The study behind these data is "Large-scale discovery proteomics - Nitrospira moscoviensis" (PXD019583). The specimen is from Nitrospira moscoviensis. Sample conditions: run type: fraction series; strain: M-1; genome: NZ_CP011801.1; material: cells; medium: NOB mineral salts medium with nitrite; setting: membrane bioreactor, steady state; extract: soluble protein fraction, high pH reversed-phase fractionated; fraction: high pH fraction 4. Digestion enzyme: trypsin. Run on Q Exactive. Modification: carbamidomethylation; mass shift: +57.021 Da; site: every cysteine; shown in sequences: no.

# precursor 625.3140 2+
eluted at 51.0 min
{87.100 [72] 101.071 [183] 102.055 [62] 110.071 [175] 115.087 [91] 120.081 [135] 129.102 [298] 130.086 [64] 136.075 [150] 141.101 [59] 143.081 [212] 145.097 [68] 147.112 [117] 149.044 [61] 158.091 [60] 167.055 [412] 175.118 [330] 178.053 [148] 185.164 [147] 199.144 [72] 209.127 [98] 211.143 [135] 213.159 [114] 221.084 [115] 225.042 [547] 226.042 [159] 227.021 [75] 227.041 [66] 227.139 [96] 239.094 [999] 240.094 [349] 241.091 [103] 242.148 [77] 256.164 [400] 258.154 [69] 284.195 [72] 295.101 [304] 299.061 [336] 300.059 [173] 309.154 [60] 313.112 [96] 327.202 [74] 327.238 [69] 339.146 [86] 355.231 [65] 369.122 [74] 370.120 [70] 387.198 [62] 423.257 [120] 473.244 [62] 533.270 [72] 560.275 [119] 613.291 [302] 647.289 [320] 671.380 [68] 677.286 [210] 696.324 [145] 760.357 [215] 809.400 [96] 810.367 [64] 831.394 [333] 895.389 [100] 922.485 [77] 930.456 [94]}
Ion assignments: 102.06 = imm E; 115.09 = a2; 120.08 = imm F; 143.08 = b2; 158.09 = y1-NH3; 175.12 = y1; 256.16 = b3; 258.15 = y2-CH4SO; 327.24 = a4; 339.15 = y5++; 355.23 = b4; 387.20 = y3-CH4SO; 613.29 = y5-CH4SO; 677.29 = y5; 760.36 = y6-CH4SO; 831.39 = y7-CH4SO; 895.39 = y7; 930.46 = y8-CH4SO
Hits: {"AALVAFPEEM[Oxidation]R": "secure"}
Modifications: oxidation on M10
Molecular formula: C55H88N14O17S
Calculated mass: 1248.6173 Da
Organism: Nitrospira moscoviensis
Measured neutral mass: 1248.613 Da
Residues whose order the peaks leave open: A5-F6, P7-M10